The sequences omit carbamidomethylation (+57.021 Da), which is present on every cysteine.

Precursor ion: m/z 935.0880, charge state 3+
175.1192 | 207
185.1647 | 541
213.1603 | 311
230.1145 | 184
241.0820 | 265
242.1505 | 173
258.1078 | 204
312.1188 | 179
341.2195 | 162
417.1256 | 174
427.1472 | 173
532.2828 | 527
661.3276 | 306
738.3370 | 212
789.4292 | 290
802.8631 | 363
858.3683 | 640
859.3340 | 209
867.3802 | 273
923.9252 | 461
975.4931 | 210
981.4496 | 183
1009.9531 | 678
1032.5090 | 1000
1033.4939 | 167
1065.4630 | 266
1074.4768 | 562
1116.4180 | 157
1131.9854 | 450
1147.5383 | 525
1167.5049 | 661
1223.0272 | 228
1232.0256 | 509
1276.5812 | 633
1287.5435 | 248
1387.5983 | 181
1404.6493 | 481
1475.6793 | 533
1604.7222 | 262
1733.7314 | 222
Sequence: VLQEADEGDLEEAQEDGGEKEGQTAR (near certain, 99%)
Modifications: none
Chemical formula: C112H179N33O51
Cleavages seen: 20 of 25
Protein match: RNA recognition motif-containing protein (TGME49_215230, S8EST1)
Species: Toxoplasma gondii
Order taken from the database: V1-L2, G18-E19, G22-A25
Interpreted peaks:
175.1192  y1
532.2828  y5
661.3276  y6
789.4292  y7
975.4931  y9
1032.5090  y10
1147.5383  y11
1276.5812  y12
1404.6493  y13
1475.6793  y14
738.3370  y14 2+
1604.7222  y15
802.8631  y15 2+
867.3802  y16 2+
923.9252  y17 2+
981.4496  y18 2+
1009.9531  y19 2+
1074.4768  y20 2+
1131.9854  y21 2+
1167.5049  y22 2+
1232.0256  y23 2+
213.1603  b2
341.2195  b3
1387.5983  y13-NH3
1065.4630  y20-H2O 2+
1223.0272  y23-H2O 2+
1287.5435  y24-NH3 2+
185.1647  a2
230.1145  int. QT
242.1505  int. LQ
258.1078  int. QE
417.1256  int. DEGD

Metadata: Organism: Toxoplasma gondii ME49. Proteolysis was carried out with trypsin. Instrument used: Orbitrap Eclipse.